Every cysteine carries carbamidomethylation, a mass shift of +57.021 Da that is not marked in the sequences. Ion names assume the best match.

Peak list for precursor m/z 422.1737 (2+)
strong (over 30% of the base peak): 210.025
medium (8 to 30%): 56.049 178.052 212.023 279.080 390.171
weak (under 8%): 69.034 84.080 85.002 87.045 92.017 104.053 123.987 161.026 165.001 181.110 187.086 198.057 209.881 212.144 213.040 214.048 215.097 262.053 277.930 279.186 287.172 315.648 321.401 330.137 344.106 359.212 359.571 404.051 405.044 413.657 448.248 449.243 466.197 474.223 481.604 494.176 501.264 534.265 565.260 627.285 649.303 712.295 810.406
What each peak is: {"466.197": "y4", "565.260": "y5", "712.295": "y6", "279.080": "b2", "287.172": "y3-CH4SO", "501.264": "y5-CH4SO", "413.657": "parent-NH3²⁺", "84.080": "imm K-NH3", "104.053": "imm M"}
Plausible peptides:
1. MM[Oxidation]VDGM[Oxidation]K (prob. 0.85)
2. none of these (prob. 0.15)
Molecular formula: C32H58N8O12S3
Mass error: -0.9 ppm
Share of listed intensity explained: 13%
Cleavages seen: 3 of 6
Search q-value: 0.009
Organism: Haloferax mediterranei

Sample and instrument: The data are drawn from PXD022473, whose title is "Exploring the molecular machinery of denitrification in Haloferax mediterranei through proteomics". The sample analysed here came from Haloferax mediterranei ATCC 33500. Recorded for this sample: strain: R-4 (ATCC 33500); material: membrane fraction (detergent micelles); genotype: wild type; treatment: anaerobic with 50 mM nitrate (denitrifying); time: 6 days anaerobic incubation; medium: 20% salt water with 0.5% yeast extract; extract: Triton X-100 solubilised membrane proteins; method: reversed-phase peptide LC, positive ESI QTOF, Auto MS/MS. Proteins were cut into peptides with trypsin. The technique used to fragment the peptides was CID.